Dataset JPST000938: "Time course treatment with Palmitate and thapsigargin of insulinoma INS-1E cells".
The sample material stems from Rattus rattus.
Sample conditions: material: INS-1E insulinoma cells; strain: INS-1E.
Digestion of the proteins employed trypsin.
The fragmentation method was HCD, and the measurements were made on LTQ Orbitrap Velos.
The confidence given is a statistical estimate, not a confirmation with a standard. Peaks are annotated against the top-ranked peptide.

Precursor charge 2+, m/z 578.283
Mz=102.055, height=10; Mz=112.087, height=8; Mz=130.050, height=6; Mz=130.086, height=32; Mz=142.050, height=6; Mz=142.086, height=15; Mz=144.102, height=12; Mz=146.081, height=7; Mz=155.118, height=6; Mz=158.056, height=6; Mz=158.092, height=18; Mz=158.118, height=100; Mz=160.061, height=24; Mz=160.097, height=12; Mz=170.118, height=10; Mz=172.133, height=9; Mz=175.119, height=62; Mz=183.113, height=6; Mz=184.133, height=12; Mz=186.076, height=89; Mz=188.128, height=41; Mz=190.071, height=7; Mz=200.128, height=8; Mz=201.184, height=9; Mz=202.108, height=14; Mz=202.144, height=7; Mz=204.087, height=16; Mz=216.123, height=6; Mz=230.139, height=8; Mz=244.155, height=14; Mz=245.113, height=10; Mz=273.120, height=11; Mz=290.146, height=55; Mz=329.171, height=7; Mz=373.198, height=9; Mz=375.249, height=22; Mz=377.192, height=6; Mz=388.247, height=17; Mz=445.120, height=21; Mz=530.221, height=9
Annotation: 175.12 = y1 | 290.15 = y2 | 158.09 = y1-17 | 273.12 = y2-17 | 102.06 = E immonium | 112.09 = R-17 immonium
ID: (itraq8)-M(ox)VAEDDR
Estimated probability: 0.90
Runners-up: n/a
Elemental formula: C39[13C]7H78N13[15N]O18S
Monoisotopic mass: 1154.5544 Da
Observed mass: 1154.551 Da
Order taken from the database: M1-D5